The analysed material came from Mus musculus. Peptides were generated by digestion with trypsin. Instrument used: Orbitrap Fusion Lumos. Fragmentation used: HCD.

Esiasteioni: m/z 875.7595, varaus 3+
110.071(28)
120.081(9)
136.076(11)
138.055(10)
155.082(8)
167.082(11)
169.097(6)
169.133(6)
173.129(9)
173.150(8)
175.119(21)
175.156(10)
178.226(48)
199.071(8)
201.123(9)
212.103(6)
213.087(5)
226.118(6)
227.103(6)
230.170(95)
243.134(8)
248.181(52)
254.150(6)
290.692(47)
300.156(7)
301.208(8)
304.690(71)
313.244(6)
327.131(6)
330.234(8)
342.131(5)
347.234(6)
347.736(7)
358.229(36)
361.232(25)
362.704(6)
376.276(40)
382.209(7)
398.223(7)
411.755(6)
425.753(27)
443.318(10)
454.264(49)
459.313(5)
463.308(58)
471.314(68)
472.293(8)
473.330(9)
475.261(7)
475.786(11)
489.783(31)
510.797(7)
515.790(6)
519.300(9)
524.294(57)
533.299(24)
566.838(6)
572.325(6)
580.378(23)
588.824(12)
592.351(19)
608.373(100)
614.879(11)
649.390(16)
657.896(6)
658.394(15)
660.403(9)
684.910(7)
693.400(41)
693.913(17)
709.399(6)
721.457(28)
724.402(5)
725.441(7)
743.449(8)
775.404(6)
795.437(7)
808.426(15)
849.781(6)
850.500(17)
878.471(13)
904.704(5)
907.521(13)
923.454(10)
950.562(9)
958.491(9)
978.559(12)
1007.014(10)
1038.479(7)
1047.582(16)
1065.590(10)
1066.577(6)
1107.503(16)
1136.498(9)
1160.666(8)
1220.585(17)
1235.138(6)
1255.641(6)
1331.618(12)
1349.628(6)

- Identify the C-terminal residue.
  The residue is lysine (K).

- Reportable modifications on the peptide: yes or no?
  Yes, the peptide is modified: a TMT 6/10/11-plex tag on the N-terminus, phosphorylation on S12 and a TMT 6/10/11-plex tag on K19.

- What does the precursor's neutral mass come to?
  Applying (m/z − 1.00728) × 3 yields 2624.257 Da.

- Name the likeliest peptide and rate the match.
  (tmt)-QLHIEGASLELS(ph)DDDTESK(tmt) (99%)

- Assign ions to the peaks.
  376.276 (y1), 463.308 (y2), 592.351 (y3), 693.400 (y4), 808.426 (y5), 923.454 (y6), 1038.479 (y7), 358.229 (b1), 471.314 (b2), 608.373 (b3), 304.690 (b3++), 721.457 (b4), 361.232 (b4++), 850.500 (b5), 425.753 (b5++), 907.521 (b6), 454.264 (b6++), 978.559 (b7), 489.783 (b7++), 1065.590 (b8), 533.299 (b8++), 1107.503 (y8-H3PO4), 1220.585 (y9-H3PO4), 1349.628 (y10-H3PO4), 1047.582 (b8-H2O), 524.294 (b8-H2O++), 1160.666 (b9-H2O), 330.234 (a1), 443.318 (a2), 580.378 (a3), 950.562 (a7), 173.129 (internal SL-CO), 201.123 (internal SL), 243.134 (internal IE), 300.156 (internal IEG), 110.071 (Imm-H), 230.170 (cleaved tag)

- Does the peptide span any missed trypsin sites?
  Missed sites: 0.